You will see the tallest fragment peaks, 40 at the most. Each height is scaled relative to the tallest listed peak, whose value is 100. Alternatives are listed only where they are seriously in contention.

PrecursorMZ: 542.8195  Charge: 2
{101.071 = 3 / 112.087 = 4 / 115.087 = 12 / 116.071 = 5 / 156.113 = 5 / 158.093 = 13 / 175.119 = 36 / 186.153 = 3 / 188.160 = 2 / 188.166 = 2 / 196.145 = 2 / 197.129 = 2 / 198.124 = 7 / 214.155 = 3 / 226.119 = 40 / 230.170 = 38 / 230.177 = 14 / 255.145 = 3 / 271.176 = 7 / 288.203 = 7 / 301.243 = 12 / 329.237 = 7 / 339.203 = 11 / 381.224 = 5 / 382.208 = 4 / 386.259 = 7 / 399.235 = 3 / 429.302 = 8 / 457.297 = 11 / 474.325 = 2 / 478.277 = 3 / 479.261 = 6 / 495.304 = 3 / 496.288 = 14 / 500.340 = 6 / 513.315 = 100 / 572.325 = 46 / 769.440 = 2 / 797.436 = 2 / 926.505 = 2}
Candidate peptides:
1) [TMT6plex]-VGADPQLR	0.99
Modified residues: a TMT 6/10/11-plex tag on the N-terminus; Molecular formula: C44[13C]4H82N13[15N]O14; Theoretical neutral mass: 1083.6239 Da; Bond coverage: 6 of 7; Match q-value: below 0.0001; Protein: Single-stranded DNA-binding protein, mitochondrial (mtSSB, P54622)
Peak assignments: y4 at 513.315 | b4 at 572.325 | internal PQ at 226.119 | whole tag at 230.170 | y1 at 175.119 | y4-NH3 at 496.288 | y1-NH3 at 158.093 | a1 at 301.243 | b3 at 457.297 | internal PQL at 339.203 | a3 at 429.302 | internal PQ-CO at 198.124 | b1 at 329.237 | y2-NH3 at 271.176 | y2 at 288.203 | b2 at 386.259 | immonium R-NH3 at 112.087 | y4-H2O at 495.304 | immonium Q at 101.071 | y3-NH3 at 399.235 | a6 at 769.440 | b6 at 797.436

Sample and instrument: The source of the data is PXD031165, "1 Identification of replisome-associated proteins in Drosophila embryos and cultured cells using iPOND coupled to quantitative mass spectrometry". The biological material was derived from Drosophila melanogaster. The sample: material: whole embryos; time: 3-5 h after egg laying (post-MZT); extract: iPOND streptavidin pull-down of EdU-labelled nascent chromatin; multiplexed conditions: EdU pulse and thymidine chase replicates. Digestion was done with trypsin. Note that fragmentation was by HCD.